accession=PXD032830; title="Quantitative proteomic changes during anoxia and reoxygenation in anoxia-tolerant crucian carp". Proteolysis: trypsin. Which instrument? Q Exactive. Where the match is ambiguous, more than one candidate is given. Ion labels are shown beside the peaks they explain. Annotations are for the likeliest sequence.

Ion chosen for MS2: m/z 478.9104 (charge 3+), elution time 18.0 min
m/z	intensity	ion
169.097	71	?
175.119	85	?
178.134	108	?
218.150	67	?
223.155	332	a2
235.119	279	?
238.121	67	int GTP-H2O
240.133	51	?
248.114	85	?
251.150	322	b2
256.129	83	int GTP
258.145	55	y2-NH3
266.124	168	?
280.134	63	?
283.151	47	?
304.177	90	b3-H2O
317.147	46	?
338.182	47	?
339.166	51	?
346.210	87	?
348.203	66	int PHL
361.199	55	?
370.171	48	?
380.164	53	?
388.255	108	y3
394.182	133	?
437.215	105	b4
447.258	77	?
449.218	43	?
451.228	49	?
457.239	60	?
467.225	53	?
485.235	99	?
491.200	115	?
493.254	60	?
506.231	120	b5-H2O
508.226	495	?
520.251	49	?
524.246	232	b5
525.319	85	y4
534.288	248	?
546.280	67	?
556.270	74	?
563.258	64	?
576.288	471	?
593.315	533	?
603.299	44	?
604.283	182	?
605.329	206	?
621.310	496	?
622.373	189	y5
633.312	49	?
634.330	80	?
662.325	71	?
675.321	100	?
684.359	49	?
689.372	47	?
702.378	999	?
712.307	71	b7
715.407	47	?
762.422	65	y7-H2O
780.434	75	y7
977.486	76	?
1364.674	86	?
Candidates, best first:
- HIADSMGTPHLQK - 99%
Modified residues: none
Elemental formula: C61H99N19O19S
Calculated mass: 1433.7085 Da
Precursor mass error: +0.6 ppm
Intensity explained: 24%
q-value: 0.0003
Probable second peptide in the scan: GAHQNIIPASTGAAK/3 at m/z 479.26, with y2 (218.150) | b3 (266.124) | y4 (346.210) | b4 (394.182) | y5 (447.258) | b5 (508.226) | y6 (534.288) | y7 (605.329) | b6 (621.310) | y8 (702.378)